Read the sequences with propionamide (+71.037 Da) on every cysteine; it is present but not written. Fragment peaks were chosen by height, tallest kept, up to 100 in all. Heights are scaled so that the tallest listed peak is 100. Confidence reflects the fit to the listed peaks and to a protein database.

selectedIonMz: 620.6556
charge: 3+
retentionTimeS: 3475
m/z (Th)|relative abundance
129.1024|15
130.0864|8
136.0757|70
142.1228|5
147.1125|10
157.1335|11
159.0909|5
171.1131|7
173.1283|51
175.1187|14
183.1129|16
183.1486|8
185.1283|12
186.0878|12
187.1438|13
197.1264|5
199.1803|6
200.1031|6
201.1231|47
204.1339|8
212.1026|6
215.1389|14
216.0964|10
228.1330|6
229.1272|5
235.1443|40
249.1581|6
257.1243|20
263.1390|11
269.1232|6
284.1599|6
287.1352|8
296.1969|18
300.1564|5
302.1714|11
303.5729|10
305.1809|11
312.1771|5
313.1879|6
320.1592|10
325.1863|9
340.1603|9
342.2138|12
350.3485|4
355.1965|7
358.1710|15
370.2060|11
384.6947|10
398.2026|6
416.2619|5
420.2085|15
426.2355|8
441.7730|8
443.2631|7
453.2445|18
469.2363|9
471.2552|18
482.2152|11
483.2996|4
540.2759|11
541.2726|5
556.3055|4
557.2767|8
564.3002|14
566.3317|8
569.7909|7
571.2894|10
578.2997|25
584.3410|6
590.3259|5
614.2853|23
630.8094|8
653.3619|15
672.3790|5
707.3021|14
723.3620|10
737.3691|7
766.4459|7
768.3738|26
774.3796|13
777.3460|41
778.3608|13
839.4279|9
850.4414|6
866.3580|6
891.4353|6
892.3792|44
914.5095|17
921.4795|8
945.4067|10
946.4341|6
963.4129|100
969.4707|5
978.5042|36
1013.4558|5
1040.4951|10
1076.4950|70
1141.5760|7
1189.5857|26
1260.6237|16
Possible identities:
1) ISLTGGAALIADYGHDGTK (99%)
Elemental formula: C81H130N22O28
Theoretical neutral mass: 1858.9425 Da
Share of listed intensity explained: 56%
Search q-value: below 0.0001
From protein: Protein arginine methyltransferase NDUFAF7, mitochondrial (NDUFAF7, Q2KHV5)
Organism: Bos taurus
Assigned peaks: y1-18 at 129.10, y1-17 at 130.09, immonium Y at 136.08, y1 at 147.11, internal AL-28 at 157.13, a2 at 173.13, b2-18 at 183.11, internal AL at 185.13, internal GGA at 186.09, internal LT-28 at 187.14, internal LT-18 at 197.13, internal GAA at 200.10, b2 at 201.12, internal LT at 215.14, internal TGG at 216.10, internal GGAA at 257.12, internal SLT-18 at 284.16, internal TGGA at 287.14, b3-18 at 296.20, internal IAD at 300.16, internal SLT at 302.17, y3 at 305.18, internal GAAL at 313.19, y4 at 420.21, y9^2+ at 482.22, y5 at 557.28, y6 at 614.29, y12^2+ at 630.81, b8-18 at 653.36, y15^2+ at 723.36, b9-18 at 766.45, y7 at 777.35, y8 at 892.38, y9-18 at 945.41, y9 at 963.41, y10 at 1076.50, y11 at 1189.59, y12 at 1260.62
Probably co-isolated: VYGALM[Oxidation]WSLGK (2+, m/z 620.82): y2 at 204.13, b2 at 263.14, b3 at 320.16, y5 at 590.33, y6 at 737.37, y8 at 921.48, y9 at 978.50, y10 at 1141.58

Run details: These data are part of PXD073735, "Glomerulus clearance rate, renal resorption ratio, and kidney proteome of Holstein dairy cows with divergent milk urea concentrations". The sample was sourced from Bos taurus. Enzyme: trypsin. Measurements were performed with Q Exactive HF as the instrument.